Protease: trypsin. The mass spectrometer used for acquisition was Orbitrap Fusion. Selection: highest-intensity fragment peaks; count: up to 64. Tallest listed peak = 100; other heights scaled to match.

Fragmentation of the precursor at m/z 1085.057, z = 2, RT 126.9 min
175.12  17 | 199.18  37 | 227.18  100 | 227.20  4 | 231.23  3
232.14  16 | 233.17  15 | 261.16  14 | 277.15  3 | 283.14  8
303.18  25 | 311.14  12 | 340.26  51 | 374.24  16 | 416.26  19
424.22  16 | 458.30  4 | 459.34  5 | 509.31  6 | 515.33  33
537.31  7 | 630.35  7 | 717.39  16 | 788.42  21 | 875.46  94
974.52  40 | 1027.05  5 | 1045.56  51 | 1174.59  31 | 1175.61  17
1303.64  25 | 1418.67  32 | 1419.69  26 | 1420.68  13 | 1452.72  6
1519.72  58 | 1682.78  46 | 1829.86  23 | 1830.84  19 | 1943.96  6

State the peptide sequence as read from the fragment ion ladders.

The precursor appears at m/z 1085.057 with charge 2+; its neutral mass is 2168.099 Da.

y-ion ladder, read starting at the C-terminus, from H2O plus a proton (19.018):
y1 175.12: +156.10 = R
y2 232.14: +57.02 = G
y3 303.18: +71.04 = A
y4 416.26: +113.08 = L/I
y5 515.33: +99.07 = V
y6 630.35: +115.02 = D
y7 717.39: +87.04 = S
y8 788.42: +71.03 = A
y9 875.46: +87.04 = S
y10 974.52: +99.06 = V
y11 1045.56: +71.04 = A
y12 1174.59: +129.03 = E
y13 1303.64: +129.05 = E
y14 1418.67: +115.03 = D
y15 1519.72: +101.05 = T
y16 1682.78: +163.06 = Y
y17 1829.86: +147.08 = F
Remaining mass between the last y ion and MH+: 339.25 = a gap, not read here

b ladder (N-terminus first), start = proton (1.007):
b2 227.18: +226.17 = a mass that would fit L/I + L/I
b3 340.26: +113.08 = L/I
b 1452.72: +1112.46 = a gap, not read here

These singly charged ions give only part of the sequence: <226.17>LFYTDEEAVSASDVLAGR. Mass does not tell L from I, so L stands for either.

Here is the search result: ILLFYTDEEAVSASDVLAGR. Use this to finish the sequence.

226.17 = IL (calculated 226.168)
Its calculated mass is 2168.100 Da, and the precursor gives 2168.099.

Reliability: 0.99
Peak labels:
175.12: y1
199.18: a2
227.18: b2
232.14: y2
233.17: int LF-CO
261.16: int LF
283.14: int FY-CO
303.18: y3
311.14: int FY
340.26: b3
374.24: int LLF
416.26: y4
424.22: int LFY
515.33: y5
537.31: int LLFY
630.35: y6
717.39: y7
788.42: y8
875.46: y9
974.52: y10
1045.56: y11
1174.59: y12
1303.64: y13
1418.67: y14
1452.72: b13
1519.72: y15
1682.78: y16
1829.86: y17